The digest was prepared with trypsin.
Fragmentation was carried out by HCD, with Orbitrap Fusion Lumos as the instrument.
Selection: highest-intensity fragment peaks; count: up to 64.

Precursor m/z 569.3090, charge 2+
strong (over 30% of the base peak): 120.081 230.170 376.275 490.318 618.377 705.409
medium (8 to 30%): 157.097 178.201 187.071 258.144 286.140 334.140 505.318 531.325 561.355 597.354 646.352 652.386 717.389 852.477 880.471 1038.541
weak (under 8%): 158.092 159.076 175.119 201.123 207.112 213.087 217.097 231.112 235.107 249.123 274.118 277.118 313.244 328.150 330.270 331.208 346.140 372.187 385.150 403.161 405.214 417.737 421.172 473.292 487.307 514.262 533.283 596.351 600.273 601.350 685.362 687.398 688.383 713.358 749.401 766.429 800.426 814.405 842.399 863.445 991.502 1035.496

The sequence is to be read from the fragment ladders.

Precursor (2+) at m/z 569.3090: neutral mass 1136.603 Da.

y series, C-terminal residue first, counted from water plus a proton (19.018):
y1 376.275: +357.257 = K(+229.16)
y2 490.318: +114.043 = N
y3 561.355: +71.037 = A
y4 618.377: +57.022 = G
y5 705.409: +87.032 = S
y6 852.477: +147.068 = F
y ion 1038.541: +186.064 = maybe W, or A + D, or E + G; order not shown
Going from the last y ion to the whole peptide (MH+): 99.07 = V

b series (read from the N-terminus; start 1.007, a proton):
b ion 157.097: +156.090 = maybe R, or G + V; order not shown
b ion 286.140: +129.043 = E

Given the precursor mass, the b ion at 157.097 and the y ion at 1038.541 break bonds that are 57.02 apart: G

For the matched peptide, VGEFSGANK(tmt), the calculated mass is 1136.603 Da.

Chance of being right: 99%
Peak labels:
120.081: imm F
157.097: b2
159.076: GE-CO internal
187.071: GE internal
207.112: FS-CO internal
217.097: FS-H2O internal
230.170: cleaved tag
235.107: FS internal
249.123: EF-CO internal
258.144: a3
277.118: EF internal
286.140: b3
334.140: GEF internal
376.275: y1
417.737: y6-H2O++
421.172: GEFS internal
473.292: y2-NH3
490.318: y2
561.355: y3
601.350: y4-NH3
618.377: y4
687.398: y5-H2O
688.383: y5-NH3
705.409: y5
852.477: y6
1038.541: y8